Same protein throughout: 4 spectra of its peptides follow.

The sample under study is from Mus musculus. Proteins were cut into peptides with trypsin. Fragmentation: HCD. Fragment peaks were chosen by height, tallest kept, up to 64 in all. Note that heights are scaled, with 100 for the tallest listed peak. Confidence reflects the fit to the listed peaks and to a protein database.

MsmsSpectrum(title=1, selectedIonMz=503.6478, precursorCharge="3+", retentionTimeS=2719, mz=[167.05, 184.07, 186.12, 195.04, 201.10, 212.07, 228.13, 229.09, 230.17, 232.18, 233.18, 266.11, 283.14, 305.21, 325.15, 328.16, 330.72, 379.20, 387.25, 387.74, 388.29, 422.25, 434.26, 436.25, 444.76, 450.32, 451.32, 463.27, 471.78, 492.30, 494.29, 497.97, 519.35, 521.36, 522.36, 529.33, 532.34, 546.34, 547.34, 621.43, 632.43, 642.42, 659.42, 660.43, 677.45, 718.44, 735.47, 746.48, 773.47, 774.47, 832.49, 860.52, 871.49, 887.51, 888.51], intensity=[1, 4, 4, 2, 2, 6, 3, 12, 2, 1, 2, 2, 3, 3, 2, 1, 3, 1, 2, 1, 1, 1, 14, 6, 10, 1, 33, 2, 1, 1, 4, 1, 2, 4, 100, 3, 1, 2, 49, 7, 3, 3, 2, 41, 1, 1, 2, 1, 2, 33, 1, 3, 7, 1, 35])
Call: (tmtpro)-ELINNVAK(tmtpro) (confidence 0.99)
Labelled peaks: 201.10 (int. NN-CO), 228.13 (int. IN), 229.09 (int. NN), 305.21 (intact tag), 328.16 (int. NNV), 434.26 (b1), 451.32 (y1), 497.97 (prec-NH3^3), 519.35 (a2), 522.36 (y2), 529.33 (b2-H2O), 547.34 (b2), 621.43 (y3), 632.43 (a3), 642.42 (b3-H2O), 660.43 (b3), 718.44 (y4-NH3), 735.47 (y4), 746.48 (a4), 774.47 (b4), 832.49 (y5-NH3), 860.52 (a5), 871.49 (b5-NH3), 888.51 (b5)

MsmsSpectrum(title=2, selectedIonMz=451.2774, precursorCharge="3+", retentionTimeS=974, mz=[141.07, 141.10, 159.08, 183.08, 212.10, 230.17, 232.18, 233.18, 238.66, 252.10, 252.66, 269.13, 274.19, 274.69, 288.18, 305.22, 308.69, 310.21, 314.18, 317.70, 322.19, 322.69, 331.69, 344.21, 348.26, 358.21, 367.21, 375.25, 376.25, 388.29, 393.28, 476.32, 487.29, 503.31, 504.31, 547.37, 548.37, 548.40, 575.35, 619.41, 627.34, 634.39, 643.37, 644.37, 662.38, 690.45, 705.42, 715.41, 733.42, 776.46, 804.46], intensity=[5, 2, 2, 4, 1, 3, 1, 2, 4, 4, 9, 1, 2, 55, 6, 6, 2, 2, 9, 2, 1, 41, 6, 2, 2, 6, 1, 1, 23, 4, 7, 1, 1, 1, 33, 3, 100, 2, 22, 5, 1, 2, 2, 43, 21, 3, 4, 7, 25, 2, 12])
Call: (tmtpro)-AQASAAPK(tmtpro) (confidence 0.99)
Labelled peaks: 141.07 (int. AS-H2O), 159.08 (int. AS), 274.69 (y2^2), 305.22 (intact tag), 310.21 (y3^2), 348.26 (a1), 376.25 (b1), 476.32 (a2), 487.29 (b2-NH3), 504.31 (b2), 548.37 (y2), 575.35 (b3), 619.41 (y3), 634.39 (a4), 644.37 (b4-H2O), 662.38 (b4), 690.45 (y4), 705.42 (a5), 715.41 (b5-H2O), 733.42 (b5), 776.46 (a6), 804.46 (b6)

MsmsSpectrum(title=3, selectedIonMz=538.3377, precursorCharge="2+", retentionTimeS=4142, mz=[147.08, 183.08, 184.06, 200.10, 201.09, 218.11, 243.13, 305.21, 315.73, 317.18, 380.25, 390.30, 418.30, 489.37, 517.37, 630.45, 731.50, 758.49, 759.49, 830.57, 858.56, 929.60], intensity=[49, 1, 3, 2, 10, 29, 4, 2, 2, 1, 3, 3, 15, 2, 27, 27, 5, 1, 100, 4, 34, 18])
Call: (tmtpro)-LVLEVAQ (confidence 0.99)
Labelled peaks: 147.08 (y1), 200.10 (y2-H2O), 201.09 (y2-NH3), 218.11 (y2), 243.13 (int. LE), 305.21 (intact tag), 317.18 (y3), 390.30 (a1), 418.30 (b1), 489.37 (a2), 517.37 (b2), 630.45 (b3), 731.50 (a4), 759.49 (b4), 830.57 (a5), 858.56 (b5), 929.60 (b6)

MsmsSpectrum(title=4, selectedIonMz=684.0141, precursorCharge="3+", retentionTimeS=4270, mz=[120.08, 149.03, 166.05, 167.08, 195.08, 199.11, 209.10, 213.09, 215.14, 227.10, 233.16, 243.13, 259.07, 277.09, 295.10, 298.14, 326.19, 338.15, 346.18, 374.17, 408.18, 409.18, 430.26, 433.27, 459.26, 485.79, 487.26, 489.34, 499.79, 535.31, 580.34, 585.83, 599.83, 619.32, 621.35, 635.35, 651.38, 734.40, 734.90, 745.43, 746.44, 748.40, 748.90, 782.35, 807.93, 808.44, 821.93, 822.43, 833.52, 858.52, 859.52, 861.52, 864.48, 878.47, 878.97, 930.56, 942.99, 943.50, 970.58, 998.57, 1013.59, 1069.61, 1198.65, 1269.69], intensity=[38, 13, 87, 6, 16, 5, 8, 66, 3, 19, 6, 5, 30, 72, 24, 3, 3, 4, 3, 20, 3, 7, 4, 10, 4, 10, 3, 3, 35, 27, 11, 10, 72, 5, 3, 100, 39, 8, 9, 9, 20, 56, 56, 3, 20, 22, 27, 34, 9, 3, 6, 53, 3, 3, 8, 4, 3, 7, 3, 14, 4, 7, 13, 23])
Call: (tmtpro)-QFAPIHAEAPEFIEM(ox) (confidence 0.99)
Labelled peaks: 120.08 (F immonium), 166.05 (y1), 199.11 (int. PE-CO), 209.10 (int. HA), 215.14 (int. IE-CO), 227.10 (int. PE), 243.13 (int. IE), 277.09 (y2-H2O), 295.10 (y2), 298.14 (int. EAP), 338.15 (int. HAE), 374.17 (int. PEF), 408.18 (y3), 409.18 (int. HAEA), 433.27 (b1), 487.26 (int. PEFI), 499.79 (b6^2), 535.31 (b7^2), 580.34 (b2), 599.83 (b8^2), 619.32 (int. PIHAEA), 635.35 (b9^2), 651.38 (b3), 748.40 (b11^2), 748.90 (b11^2 iso1), 821.93 (b12^2), 822.43 (b12^2 iso1), 833.52 (a5), 861.52 (b5), 878.47 (b13^2), 942.99 (b14^2), 943.50 (b14^2 iso1), 970.58 (a6), 998.57 (b6), 1069.61 (b7), 1198.65 (b8), 1269.69 (b9)

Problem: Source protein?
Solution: ATP synthase F(1) complex catalytic subunit beta, mitochondrial (Atp5f1b, P56480).

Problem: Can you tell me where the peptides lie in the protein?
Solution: AQASAAPK (48-55), LVLEVAQ (95-101), QFAPIHAEAPEFIEM (162-176), ELINNVAK (218-225).

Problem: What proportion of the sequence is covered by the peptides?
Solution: Sequence coverage is 7% (38 of 529 residues).